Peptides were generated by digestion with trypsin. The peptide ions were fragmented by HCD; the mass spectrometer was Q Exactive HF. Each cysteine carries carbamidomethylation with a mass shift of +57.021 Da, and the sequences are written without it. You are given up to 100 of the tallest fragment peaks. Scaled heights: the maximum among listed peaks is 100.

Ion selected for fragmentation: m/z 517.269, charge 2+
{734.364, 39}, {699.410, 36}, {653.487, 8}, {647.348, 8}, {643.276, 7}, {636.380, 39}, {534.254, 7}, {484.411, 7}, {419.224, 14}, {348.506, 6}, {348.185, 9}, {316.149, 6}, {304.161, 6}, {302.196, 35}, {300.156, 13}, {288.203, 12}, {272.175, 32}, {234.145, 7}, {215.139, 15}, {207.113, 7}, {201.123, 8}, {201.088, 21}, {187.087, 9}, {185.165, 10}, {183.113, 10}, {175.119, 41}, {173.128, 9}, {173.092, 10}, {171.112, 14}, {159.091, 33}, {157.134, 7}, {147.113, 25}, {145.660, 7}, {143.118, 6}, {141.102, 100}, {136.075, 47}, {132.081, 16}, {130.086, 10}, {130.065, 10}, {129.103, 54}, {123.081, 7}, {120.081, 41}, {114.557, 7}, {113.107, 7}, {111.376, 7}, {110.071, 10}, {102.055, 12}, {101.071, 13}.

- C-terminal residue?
  K, that is, lysine.

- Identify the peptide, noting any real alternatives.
  LWSLDANSK
Probability: 99%

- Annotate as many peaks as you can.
  129.103 y1-H2O, 130.086 y1-NH3, 147.113 y1, 159.091 imm W, 234.145 y2, 272.175 a2, 300.156 LDA internal, 316.149 SLD internal, 348.185 y3, 419.224 y4, 534.254 y5, 647.348 y6, 734.364 y7

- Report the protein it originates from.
  PsbP C-terminal domain-containing protein (PHATRDRAFT_48359, B7G6V4), residues 187 to 195.

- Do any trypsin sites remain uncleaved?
  No site was missed.